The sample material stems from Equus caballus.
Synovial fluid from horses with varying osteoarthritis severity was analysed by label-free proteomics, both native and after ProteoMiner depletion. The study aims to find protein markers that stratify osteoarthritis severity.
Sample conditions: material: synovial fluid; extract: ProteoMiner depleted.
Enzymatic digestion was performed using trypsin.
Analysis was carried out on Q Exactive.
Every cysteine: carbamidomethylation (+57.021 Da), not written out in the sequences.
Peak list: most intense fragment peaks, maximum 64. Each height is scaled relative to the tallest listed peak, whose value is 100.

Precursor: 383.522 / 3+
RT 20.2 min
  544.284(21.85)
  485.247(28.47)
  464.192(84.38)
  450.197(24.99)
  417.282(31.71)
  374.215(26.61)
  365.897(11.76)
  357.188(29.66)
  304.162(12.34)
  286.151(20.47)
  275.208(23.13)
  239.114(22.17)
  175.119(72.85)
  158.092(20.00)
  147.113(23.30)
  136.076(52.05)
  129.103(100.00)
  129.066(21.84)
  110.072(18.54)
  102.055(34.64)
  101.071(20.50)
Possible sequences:
  REAQSICER (very strong, 99%)
Modified residues: only the fixed ones; Matched intensity: 46%; Bond coverage: 6 of 8; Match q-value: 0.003; Precursor neutral mass: 1147.544 Da
Peak identities: 101.07 imm. Q | 102.06 imm. E | 158.09 y(1)-NH3 | 175.12 y(1) | 286.15 b(2) | 304.16 y(2) | 357.19 b(3) | 464.19 y(3) | 485.25 b(4)